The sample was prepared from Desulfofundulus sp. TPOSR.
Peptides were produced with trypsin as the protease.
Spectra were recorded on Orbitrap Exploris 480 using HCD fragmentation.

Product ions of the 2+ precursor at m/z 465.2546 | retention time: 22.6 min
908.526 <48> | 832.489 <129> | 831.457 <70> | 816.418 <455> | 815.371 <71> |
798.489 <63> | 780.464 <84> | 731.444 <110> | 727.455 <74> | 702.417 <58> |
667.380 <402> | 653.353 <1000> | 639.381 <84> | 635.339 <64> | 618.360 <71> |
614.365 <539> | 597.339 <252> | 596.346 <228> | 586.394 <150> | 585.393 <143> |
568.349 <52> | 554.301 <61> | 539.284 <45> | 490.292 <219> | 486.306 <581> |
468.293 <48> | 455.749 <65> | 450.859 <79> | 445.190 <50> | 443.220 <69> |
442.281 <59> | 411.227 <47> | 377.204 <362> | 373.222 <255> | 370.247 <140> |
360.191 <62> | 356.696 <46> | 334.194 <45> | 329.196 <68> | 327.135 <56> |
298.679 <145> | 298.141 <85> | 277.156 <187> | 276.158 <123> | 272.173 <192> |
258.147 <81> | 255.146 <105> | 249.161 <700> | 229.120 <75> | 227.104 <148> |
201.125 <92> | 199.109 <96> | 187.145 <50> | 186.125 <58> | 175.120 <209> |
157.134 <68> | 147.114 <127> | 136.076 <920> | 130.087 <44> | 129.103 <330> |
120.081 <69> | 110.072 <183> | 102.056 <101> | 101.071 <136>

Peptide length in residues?
7 residues.

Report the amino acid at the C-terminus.
K, lysine.

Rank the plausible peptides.
LYYLTEK [high]

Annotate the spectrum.
653.35 y5+, 136.08 immonium Y, 249.16 a2+, 816.42 y6+, 377.20 y3+, 129.10 y1-H2O+, 490.29 y4+, 277.16 b2+, 147.11 y1+, 276.16 y2+, 102.06 immonium E, 258.15 y2-H2O+, 635.34 y5-H2O+, 130.09 y1-NH3+
Likely interfering peptide: GKALPEALQITPR (3+, m/z 465.28): 175.12 y1+, 186.13 b2+, 272.17 y2+, 370.25 b4+, 373.22 y3+, 486.31 y4+, 596.35 b6+, 614.37 y5+, 667.38 b7+, 727.46 y6+, 780.46 b8+, 798.49 y7+, 908.53 b9+